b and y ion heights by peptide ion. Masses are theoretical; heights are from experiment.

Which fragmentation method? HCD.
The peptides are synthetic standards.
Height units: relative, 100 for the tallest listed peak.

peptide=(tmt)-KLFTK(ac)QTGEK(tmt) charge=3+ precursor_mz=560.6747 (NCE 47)
358.265; 3 <b1+>
376.276; 100 <y1+>
471.349; 52 <b2+>
505.318; 13 <y2+>
562.340; 41 <y3+>
618.418; 23 <b3+>
663.387; 26 <y4+>
791.446; 6 <y5+>
889.571; 2 <b5+>

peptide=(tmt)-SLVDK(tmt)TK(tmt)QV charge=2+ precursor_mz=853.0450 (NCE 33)
317.202; 12 <b1+>
430.286; 16 <b2+>
501.323; 4 <b5++>
529.355; 17 <b3+>
531.358; 100 <y5++>
588.871; 7 <y6++>
603.403; 8 <y3+>
644.382; 49 <b4+>
694.948; 12 <y8++>
704.450; 9 <y4+>
730.476; 42 <b7++>
794.505; 58 <b8++>
1001.640; 6 <b5+>
1061.708; 34 <y5+>
1176.735; 15 <y6+>
1275.804; 9 <y7+>

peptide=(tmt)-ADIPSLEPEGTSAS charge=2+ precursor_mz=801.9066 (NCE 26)
264.119; 2 <y3+>
416.234; 4 <b2+>
422.188; 2 <y5+>
529.318; 16 <b3+>
648.284; 35 <y7+>
713.403; 4 <b5+>
777.326; 2 <y8+>
826.487; 13 <b6+>
955.530; 100 <b7+>
1074.495; 3 <y11+>
1181.625; 8 <b9+>
1238.647; 4 <b10+>
1339.694; 4 <b11+>

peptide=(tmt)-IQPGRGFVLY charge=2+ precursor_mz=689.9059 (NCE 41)
182.081; 13 <y1+>
295.165; 14 <y2+>
343.254; 61 <b1+>
391.248; 12 <b5++>
419.758; 9 <b6++>
471.313; 100 <b2+>
493.293; 25 <b7++>
542.827; 22 <b8++>
599.369; 11 <b9++>
625.387; 17 <b4+>
754.425; 5 <y6+>
781.488; 2 <b5+>
811.446; 8 <y7+>
908.499; 72 <y8+>
985.578; 9 <b7+>
1036.557; 26 <y9+>
1084.646; 6 <b8+>

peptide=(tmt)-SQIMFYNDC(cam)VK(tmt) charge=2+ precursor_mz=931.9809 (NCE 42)
317.202; 45 <b1+>
376.276; 57 <y1+>
445.261; 100 <b2+>
475.344; 11 <y2+>
558.345; 56 <b3+>
635.375; 22 <y3+>
689.385; 41 <b4+>
750.402; 6 <y4+>
836.454; 14 <b5+>
864.445; 6 <y5+>
999.517; 4 <b6+>
1027.508; 5 <y6+>
1113.560; 2 <b7+>
1174.576; 2 <y7+>

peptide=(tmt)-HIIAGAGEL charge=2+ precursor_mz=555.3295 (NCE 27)
132.102; 11 <y1+>
261.145; 6 <y2+>
318.166; 10 <y3+>
332.721; 9 <b4++>
361.232; 44 <b5++>
367.229; 8 <b1+>
389.203; 4 <y4+>
396.750; 40 <b6++>
425.261; 79 <b7++>
446.225; 7 <y5+>
480.313; 19 <b2+>
489.782; 100 <b8++>
517.262; 8 <y6+>
593.397; 39 <b3+>
630.346; 2 <y7+>
664.434; 33 <b4+>
721.456; 20 <b5+>
792.493; 34 <b6+>
849.514; 28 <b7+>
978.557; 19 <b8+>

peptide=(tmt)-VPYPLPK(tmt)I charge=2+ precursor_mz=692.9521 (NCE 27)
329.239; 100 <b1+>
398.778; 4 <y5++>
426.291; 1 <b2+>
528.836; 8 <y7++>
586.413; 17 <y3+>
589.355; 7 <b3+>
627.405; 5 <b7++>
796.549; 14 <y5+>
799.492; 4 <b5+>
959.613; 1 <y6+>
1056.666; 52 <y7+>

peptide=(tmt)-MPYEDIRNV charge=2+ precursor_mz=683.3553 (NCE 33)
232.129; 2 <y2+>
361.211; 46 <b1+>
388.230; 2 <y3+>
458.263; 1 <b2+>
501.314; 100 <y4+>
503.254; 2 <y8++>
567.794; 11 <b7++>
616.341; 3 <y5+>
621.327; 3 <b3+>
624.816; 5 <b8++>
745.384; 1 <y6+>
750.369; 6 <b4+>
865.396; 75 <b5+>
908.447; 2 <y7+>
978.480; 3 <b6+>
1005.500; 29 <y8+>

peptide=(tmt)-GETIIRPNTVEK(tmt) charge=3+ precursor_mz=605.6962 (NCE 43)
253.163; 17 <y2++>
287.192; 14 <b1+>
376.276; 54 <y1+>
416.234; 34 <b2+>
450.279; 16 <b6++>
458.769; 5 <y6++>
505.318; 59 <y2+>
517.282; 83 <b3+>
536.819; 5 <y7++>
593.361; 8 <y8++>
604.387; 27 <y3+>
630.366; 100 <b4+>
649.903; 4 <y9++>
655.885; 5 <b10++>
700.427; 19 <y10++>
705.434; 19 <y4+>
720.406; 6 <b11++>
743.450; 28 <b5+>
819.477; 8 <y5+>
916.530; 46 <y6+>

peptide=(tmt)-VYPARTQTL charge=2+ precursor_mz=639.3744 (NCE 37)
132.102; 7 <y1+>
233.150; 21 <y2+>
329.239; 100 <b1+>
361.208; 2 <y3+>
393.727; 1 <y7++>
408.750; 24 <b5++>
459.274; 8 <b6++>
462.256; 1 <y4+>
492.302; 83 <b2+>
523.303; 14 <b7++>
573.827; 16 <b8++>
589.355; 2 <b3+>
618.357; 7 <y5+>
660.392; 28 <b4+>
689.394; 4 <y6+>
786.447; 57 <y7+>
816.493; 1 <b5+>
917.541; 2 <b6+>
949.510; 68 <y8+>
1045.599; 1 <b7+>

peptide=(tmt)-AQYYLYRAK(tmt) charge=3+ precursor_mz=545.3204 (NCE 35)
301.207; 25 <b1+>
376.276; 62 <y1+>
383.742; 8 <y4++>
429.266; 60 <b2+>
440.284; 10 <y5++>
447.313; 81 <y2+>
521.816; 12 <y6++>
592.329; 100 <b3+>
594.324; 30 <b7++>
603.348; 17 <y7++>
629.843; 11 <b8++>
667.377; 32 <y8++>
755.393; 77 <b4+>
868.477; 40 <b5+>
879.561; 8 <y5+>
1031.540; 8 <b6+>

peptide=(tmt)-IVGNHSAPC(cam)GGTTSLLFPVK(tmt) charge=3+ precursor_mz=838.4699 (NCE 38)
286.702; 7 <y3++>
343.254; 9 <b1+>
375.727; 11 <b5++>
376.276; 47 <y1+>
419.243; 13 <b6++>
442.323; 7 <b2+>
454.761; 9 <b7++>
475.344; 13 <y2+>
499.344; 5 <b3+>
503.288; 2 <b8++>
572.397; 100 <y3+>
583.303; 5 <b9++>
611.814; 2 <b10++>
613.387; 28 <b4+>
640.324; 6 <b11++>
690.848; 5 <b12++>
719.465; 37 <y4+>
741.372; 3 <b13++>
750.446; 16 <b5+>
784.888; 3 <b14++>
837.478; 22 <b6+>
908.515; 28 <b7+>
945.633; 3 <y6+>
1032.666; 3 <y7+>
1133.713; 1 <y8+>

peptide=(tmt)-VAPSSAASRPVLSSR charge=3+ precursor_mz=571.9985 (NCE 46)
175.119; 72 <y1+>
262.151; 11 <y2+>
329.239; 74 <b1+>
329.698; 3 <y6++>
349.183; 14 <y3+>
400.276; 100 <b2+>
407.748; 2 <y7++>
451.264; 2 <y8++>
462.267; 23 <y4+>
486.783; 2 <y9++>
497.328; 3 <b3+>
522.301; 3 <y10++>
528.804; 7 <b9++>
561.336; 13 <y5+>
565.817; 4 <y11++>
577.330; 3 <b10++>
584.361; 21 <b4+>
609.333; 4 <y12++>
626.864; 6 <b11++>
657.860; 19 <y13++>
658.388; 94 <y6+>
671.393; 33 <b5+>
683.406; 3 <b12++>
693.378; 16 <y14++>
726.922; 1 <b13++>
742.430; 17 <b6+>
770.438; 5 <b14++>
813.467; 7 <b7+>
900.499; 3 <b8+>
1314.712; 2 <y13+>

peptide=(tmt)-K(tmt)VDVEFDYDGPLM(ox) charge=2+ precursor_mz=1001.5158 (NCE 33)
166.053; 34 <y1+>
279.137; 16 <y2+>
376.190; 55 <y3+>
433.212; 50 <y4+>
548.238; 7 <y5+>
587.428; 19 <b1+>
588.855; 10 <b6++>
646.369; 97 <b7++>
686.497; 8 <b2+>
711.302; 4 <y6+>
727.900; 18 <b8++>
785.414; 100 <b9++>
801.523; 38 <b3+>
813.924; 94 <b10++>
826.329; 1 <y7+>
862.451; 38 <b11++>
900.592; 12 <b4+>
918.993; 21 <b12++>
1029.635; 18 <b5+>
1176.703; 8 <b6+>
1291.730; 33 <b7+>
1454.793; 8 <b8+>
1569.820; 16 <b9+>
1626.842; 10 <b10+>